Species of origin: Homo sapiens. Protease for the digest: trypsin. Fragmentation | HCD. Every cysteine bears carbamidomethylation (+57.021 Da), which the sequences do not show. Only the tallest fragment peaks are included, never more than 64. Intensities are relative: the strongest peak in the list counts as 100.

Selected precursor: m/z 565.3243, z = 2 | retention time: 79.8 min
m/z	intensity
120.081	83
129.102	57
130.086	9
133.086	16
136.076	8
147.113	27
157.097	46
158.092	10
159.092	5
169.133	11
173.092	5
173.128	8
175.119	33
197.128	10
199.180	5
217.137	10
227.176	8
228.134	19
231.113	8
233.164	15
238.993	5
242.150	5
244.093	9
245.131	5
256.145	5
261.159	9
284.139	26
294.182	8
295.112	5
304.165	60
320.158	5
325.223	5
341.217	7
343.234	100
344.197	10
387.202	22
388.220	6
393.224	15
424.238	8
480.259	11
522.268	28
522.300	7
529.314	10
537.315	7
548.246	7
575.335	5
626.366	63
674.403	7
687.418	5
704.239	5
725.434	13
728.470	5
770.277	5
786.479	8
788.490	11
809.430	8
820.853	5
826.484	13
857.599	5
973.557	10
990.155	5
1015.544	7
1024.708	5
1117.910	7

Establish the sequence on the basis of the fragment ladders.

The neutral mass of the precursor (m/z 565.3243, 2+) is 1128.634 Da.

y series | from C-terminus | start H2O + H+ (19.018):
y1 147.113: +128.095 = K
y3 343.234: +196.121 = tentatively P + V, order unknown
y4 529.314: +186.080 = W
y5 626.366: +97.052 = P
y6 725.434: +99.068 = V
y7 826.484: +101.050 = T
y8 973.557: +147.073 = F
The last y ion falls 156.08 short of MH+, which corresponds to tentatively R, or G + V, order unknown

For the b series, read from the N-terminus and start from a proton (1.007):
b? 157.097: +156.090 = tentatively R, or G + V, order unknown
b? 304.165: +147.068 = F

The steps fix [156.090 Da]FTVPW[196.121 Da]K, where a mass stands for residues that they leave open.

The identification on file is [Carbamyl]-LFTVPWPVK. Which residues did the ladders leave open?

- [Carbamyl]-L: calculated 156.090, observed 156.090
- PV: calculated 196.121, observed 196.121
The peptide's calculated mass is 1128.633 Da.

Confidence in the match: 0.99
Annotated peaks:
120.081,imm F
129.102,a1
130.086,y1-NH3
147.113,y1
157.097,b1
159.092,imm W
169.133,internal VP-CO
197.128,internal VP
256.145,internal PW-CO
284.139,internal PW
304.165,b2
325.223,y3-H2O
343.234,y3
387.202,b3-H2O
480.259,internal VPWP
529.314,y4
626.366,y5
725.434,y6
826.484,y7
973.557,y8